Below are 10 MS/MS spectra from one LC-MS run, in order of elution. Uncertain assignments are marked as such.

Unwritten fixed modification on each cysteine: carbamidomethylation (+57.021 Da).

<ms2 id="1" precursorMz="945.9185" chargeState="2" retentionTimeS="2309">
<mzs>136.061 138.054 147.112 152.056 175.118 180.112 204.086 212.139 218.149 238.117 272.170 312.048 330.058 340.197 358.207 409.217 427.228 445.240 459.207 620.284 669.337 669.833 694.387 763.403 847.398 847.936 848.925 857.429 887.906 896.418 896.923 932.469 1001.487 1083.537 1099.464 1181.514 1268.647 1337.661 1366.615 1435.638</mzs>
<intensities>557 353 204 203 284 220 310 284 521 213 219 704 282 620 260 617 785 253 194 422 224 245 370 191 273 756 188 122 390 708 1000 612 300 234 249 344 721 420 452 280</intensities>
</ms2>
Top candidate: AGTKS(ph)PAVS(ph)PSKASEDAK (probable, 90%)
Protein match: Beta-adducin (Add2, Q05764); Position in protein: 610-627
Assigned peaks: 147.112 is y1 | 218.149 is y2 | 620.284 is y6 | 932.469 is y9 | 1099.464 is y10 | 1366.615 is y13 | 358.207 is b4 | 1001.487 is y10-H3PO4 | 1181.514 is y11-NH3 | 1268.647 is y13-H3PO4 | 1435.638 is y14-H3PO4 | 340.197 is b4-H2O | 427.228 is b5-H3PO4 | 694.387 is b8-H3PO4 | 896.923 is precursor-H3PO4 2+

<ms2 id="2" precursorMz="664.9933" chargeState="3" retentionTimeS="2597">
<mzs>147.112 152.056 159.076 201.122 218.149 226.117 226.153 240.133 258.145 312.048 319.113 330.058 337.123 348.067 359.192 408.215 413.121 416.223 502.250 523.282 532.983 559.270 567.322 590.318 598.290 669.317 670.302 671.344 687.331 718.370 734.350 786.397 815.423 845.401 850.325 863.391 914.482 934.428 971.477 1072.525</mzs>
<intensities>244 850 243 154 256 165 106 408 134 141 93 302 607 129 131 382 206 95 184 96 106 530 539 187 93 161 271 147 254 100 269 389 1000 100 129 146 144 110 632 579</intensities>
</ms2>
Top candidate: SASS(ph)PKPDTKVPQATAEAK (likely, 70%) or SAS(ph)SPKPDTKVPQATAEAK (unlikely, 15%) or anything else (unlikely, 15%)
The doubt is over which residue is modified.
Protein match: Cell cycle exit and neuronal differentiation protein 1 (Cend1, Q5FVI4); Position in protein: 7-25
Assigned peaks (top candidate): 147.112 is y1 | 218.149 is y2 | 590.318 is y6 | 718.370 is y7 | 815.423 is y8 | 408.215 is y8 2+ | 914.482 is y9 | 159.076 is b2 | 850.325 is b8 | 201.122 is y2-NH3 | 502.250 is y5-NH3

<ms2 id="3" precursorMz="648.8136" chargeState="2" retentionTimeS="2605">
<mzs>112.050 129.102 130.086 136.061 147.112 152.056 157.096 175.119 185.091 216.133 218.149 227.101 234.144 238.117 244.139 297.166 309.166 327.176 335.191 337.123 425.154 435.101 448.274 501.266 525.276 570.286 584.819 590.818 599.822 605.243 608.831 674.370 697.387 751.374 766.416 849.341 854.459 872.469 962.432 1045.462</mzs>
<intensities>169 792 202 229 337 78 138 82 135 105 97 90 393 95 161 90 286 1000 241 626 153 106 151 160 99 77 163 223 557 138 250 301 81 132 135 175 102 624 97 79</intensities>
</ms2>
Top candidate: RST(ph)PTPELTSK (probable, 90%) or RS(ph)TPTPELTSK (unlikely, 10%)
The doubt is over which residue is modified.
Protein match: SH3-containing GRB2-like protein 3-interacting protein 1 (Sgip1, P0DJJ3); Position in protein: 178-188
Assigned peaks (top candidate): 147.112 is y1 | 234.144 is y2 | 335.191 is y3 | 448.274 is y4 | 674.370 is y6 | 872.469 is y8 | 244.139 is b2 | 425.154 is b3 | 849.341 is b7 | 962.432 is b8 | 129.102 is y1-H2O | 130.086 is y1-NH3 | 216.133 is y2-H2O | 854.459 is y8-H2O | 327.176 is b3-H3PO4 | 525.276 is b5-H3PO4 | 605.243 is b5-H2O | 751.374 is b7-H3PO4 | 1045.462 is b9-H2O | 599.822 is precursor-H3PO4 2+ | 227.101 is internal PE

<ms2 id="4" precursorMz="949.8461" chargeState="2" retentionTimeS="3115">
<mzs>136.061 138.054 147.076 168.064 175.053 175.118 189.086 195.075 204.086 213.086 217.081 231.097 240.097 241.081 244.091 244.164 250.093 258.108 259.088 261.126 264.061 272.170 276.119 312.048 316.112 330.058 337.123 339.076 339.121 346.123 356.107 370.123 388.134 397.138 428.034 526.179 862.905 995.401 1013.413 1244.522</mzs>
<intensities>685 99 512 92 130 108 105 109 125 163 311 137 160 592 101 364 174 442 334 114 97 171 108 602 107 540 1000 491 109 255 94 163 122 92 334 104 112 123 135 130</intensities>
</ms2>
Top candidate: SEEIS(ph)ESESEETS(ph)APK (unlikely, 15%) or SEEIS(ph)ESESEET(ph)SAPK (unlikely, 10%) or SEEISES(ph)ESEETS(ph)APK (unlikely, 10%) or SEEIS(ph)ESES(ph)EETSAPK (unlikely, 5%) or anything else (possible, 60%)
The doubt is over which residue is modified.
Assigned peaks (top candidate): 244.164 is y2 | 217.081 is b2 | 346.123 is b3 | 189.086 is a2

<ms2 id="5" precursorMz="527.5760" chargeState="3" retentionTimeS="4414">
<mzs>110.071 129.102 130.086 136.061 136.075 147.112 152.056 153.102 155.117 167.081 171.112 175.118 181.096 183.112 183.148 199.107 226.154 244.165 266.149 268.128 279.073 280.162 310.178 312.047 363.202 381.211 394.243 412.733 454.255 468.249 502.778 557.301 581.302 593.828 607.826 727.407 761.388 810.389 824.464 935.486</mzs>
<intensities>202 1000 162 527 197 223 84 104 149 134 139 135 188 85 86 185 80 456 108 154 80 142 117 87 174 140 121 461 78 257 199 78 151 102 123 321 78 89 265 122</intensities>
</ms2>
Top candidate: T(ph)PSLPT(ph)PPTREPK (likely, 80%) or TPS(ph)LPT(ph)PPTREPK (unlikely, 15%)
The doubt is over which residue is modified.
Assigned peaks (top candidate): 147.112 is y1 | 244.165 is y2 | 727.407 is y6 | 824.464 is y7 | 412.733 is y7 2+ | 279.073 is b2 | 129.102 is y1-H2O | 130.086 is y1-NH3 | 226.154 is y2-H2O | 454.255 is y8-H3PO4 2+ | 502.778 is y9-H3PO4 2+ | 181.096 is b2-H3PO4 | 268.128 is b3-H3PO4 | 381.211 is b4-H3PO4 | 581.302 is internal PPTRE

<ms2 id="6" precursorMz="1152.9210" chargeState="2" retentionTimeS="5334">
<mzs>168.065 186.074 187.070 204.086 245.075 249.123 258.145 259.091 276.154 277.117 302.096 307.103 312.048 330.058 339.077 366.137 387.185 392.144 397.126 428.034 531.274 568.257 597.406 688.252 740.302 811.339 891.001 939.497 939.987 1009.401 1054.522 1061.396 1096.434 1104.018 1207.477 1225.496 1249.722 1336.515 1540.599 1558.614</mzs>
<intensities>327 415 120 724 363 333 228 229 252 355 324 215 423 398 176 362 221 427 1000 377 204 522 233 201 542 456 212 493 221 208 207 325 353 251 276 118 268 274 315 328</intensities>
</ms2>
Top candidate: FEDEGAGFEESS(ph)EAGDYEEK (likely, 80%) or FEDEGAGFEES(ph)SEAGDYEEK (unlikely, 15%)
The doubt is over which residue is modified.
Protein match: Microtubule-associated protein 1B (Map1b, P15205); Position in protein: 919-938
Assigned peaks (top candidate): 276.154 is y2 | 568.257 is y4 | 740.302 is y6 | 811.339 is y7 | 277.117 is b2 | 392.144 is b3 | 258.145 is y2-H2O | 387.185 is y3-H2O | 1009.401 is y9-H3PO4 | 1096.434 is y10-H3PO4 | 1225.496 is y11-H3PO4 | 1558.614 is y14-H3PO4 | 688.252 is b7-H2O | 249.123 is a2 | 302.096 is internal DEG

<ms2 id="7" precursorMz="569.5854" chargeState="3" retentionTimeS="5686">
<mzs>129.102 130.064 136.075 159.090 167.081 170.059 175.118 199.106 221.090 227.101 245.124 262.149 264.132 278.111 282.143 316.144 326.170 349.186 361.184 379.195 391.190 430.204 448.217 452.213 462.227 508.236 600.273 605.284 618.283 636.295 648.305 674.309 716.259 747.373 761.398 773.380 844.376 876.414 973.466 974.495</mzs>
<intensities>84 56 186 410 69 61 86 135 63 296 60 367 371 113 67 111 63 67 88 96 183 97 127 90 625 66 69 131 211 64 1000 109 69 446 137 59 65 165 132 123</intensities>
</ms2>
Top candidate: STS(ph)PPPSPEVWAESR (possible, 60%) or S(ph)TSPPPSPEVWAESR (unlikely, 20%) or ST(ph)SPPPSPEVWAESR (unlikely, 10%) or STSPPPS(ph)PEVWAESR (unlikely, 5%)
The doubt is over which residue is modified.
Assigned peaks (top candidate): 175.118 is y1 | 262.149 is y2 | 391.190 is y3 | 462.227 is y4 | 648.305 is y5 | 747.373 is y6 | 876.414 is y7 | 973.466 is y8 | 245.124 is y2-NH3 | 316.144 is y5-NH3 2+ | 452.213 is b5-H3PO4 | 636.295 is b7-H3PO4 | 716.259 is b7-H2O | 199.106 is internal PE-CO | 227.101 is internal PE | 264.132 is internal PPS-H2O | 282.143 is internal PPS | 326.170 is internal PEV | 379.195 is internal PPPS | 508.236 is internal PPSPE | 605.284 is internal PPPSPE | 159.090 is immonium W

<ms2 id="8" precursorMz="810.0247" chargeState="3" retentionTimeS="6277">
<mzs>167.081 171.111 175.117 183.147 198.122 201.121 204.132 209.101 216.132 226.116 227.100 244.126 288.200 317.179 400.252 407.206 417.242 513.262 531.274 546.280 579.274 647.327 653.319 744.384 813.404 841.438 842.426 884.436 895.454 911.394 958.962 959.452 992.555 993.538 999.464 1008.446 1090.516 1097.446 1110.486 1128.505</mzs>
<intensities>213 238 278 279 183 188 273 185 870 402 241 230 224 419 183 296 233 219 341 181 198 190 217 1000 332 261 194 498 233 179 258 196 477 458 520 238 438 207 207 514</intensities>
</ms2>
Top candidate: SKTPPSNLS(ph)PIEDAS(ph)PTEELR (probable, 90%) or SKTPPS(ph)NLSPIEDAS(ph)PTEELR (unlikely, 10%)
The doubt is over which residue is modified.
Assigned peaks (top candidate): 175.117 is y1 | 288.200 is y2 | 417.242 is y3 | 546.280 is y4 | 647.327 is y5 | 744.384 is y6 | 911.394 is y7 | 1097.446 is y9 | 216.132 is b2 | 317.179 is b3 | 813.404 is y7-H3PO4 | 407.206 is y7-H3PO4 2+ | 884.436 is y8-H3PO4 | 999.464 is y9-H3PO4 | 1128.505 is y10-H3PO4 | 198.122 is b2-H2O

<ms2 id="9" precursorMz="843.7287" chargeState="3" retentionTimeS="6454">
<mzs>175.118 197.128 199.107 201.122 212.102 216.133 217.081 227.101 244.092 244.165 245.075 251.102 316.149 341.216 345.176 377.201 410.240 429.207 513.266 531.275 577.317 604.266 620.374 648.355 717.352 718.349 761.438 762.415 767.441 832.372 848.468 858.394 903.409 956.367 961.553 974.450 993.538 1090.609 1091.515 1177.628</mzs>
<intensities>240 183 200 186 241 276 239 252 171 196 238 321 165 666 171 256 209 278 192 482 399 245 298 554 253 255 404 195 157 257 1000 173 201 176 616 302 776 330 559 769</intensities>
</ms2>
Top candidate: SSKGS(ph)PTGSSPNNASELSLASLTEK (possible, 55%) or S(ph)SKGSPTGSSPNNASELSLASLTEK (unlikely, 10%) or SS(ph)KGSPTGSSPNNASELSLASLTEK (unlikely, 10%) or SSKGSPTGSS(ph)PNNASELSLASLTEK (unlikely, 5%) or anything else (unlikely, 20%)
The doubt is over which residue is modified.
Protein match: Sperm antigen with calponin homology and coiled-coil domains 1 (Specc1, A0A0G2K5D7); Position in protein: 351-375
Assigned peaks (top candidate): 377.201 is y3 | 577.317 is y5 | 648.355 is y6 | 761.438 is y7 | 848.468 is y8 | 961.553 is y9 | 1177.628 is y11 | 956.367 is b10 | 429.207 is b5-H3PO4 | 858.394 is b10-H3PO4

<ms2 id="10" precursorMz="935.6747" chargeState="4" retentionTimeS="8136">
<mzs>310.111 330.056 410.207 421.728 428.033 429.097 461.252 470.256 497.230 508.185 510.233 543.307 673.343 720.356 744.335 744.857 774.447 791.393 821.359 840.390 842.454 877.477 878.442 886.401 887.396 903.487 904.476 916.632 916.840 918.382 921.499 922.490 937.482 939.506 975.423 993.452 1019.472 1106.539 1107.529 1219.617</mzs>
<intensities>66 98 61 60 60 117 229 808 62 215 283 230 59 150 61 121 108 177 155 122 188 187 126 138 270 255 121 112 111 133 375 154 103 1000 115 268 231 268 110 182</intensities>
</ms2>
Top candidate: GHDLSPLASDILTNTSGSM(ox)DEGDDY(ph)LPPTTPAVEK (possible, 40%) or GHDLSPLASDILTNTS(ph)GSM(ox)DEGDDYLPPTTPAVEK (unlikely, 20%) or GHDLSPLASDILTNTSGS(ph)M(ox)DEGDDYLPPTTPAVEK (unlikely, 15%) or GHDLSPLASDILTNT(ph)SGSM(ox)DEGDDYLPPTTPAVEK (unlikely, 10%) or anything else (unlikely, 15%)
The doubt is over which residue is modified.
Protein match: Microtubule-associated protein 2 (Map2, P15146); Position in protein: 724-758
Assigned peaks (top candidate): 543.307 is y5 | 842.454 is y8 | 421.728 is y8 2+ | 939.506 is y9 | 470.256 is y9 2+ | 310.111 is b3 | 510.233 is b5 | 720.356 is b7 | 791.393 is b8 | 993.452 is b10 | 497.230 is b10 2+ | 1106.539 is b11 | 1219.617 is b12 | 921.499 is y9-H2O | 922.490 is y9-NH3 | 461.252 is y9-H2O 2+

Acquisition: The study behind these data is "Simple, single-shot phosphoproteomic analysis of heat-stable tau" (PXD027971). Organisms in this study: Macaca mulatta and Rattus norvegicus. Peptides were generated by digestion with trypsin. For these measurements the instrument was Q Exactive.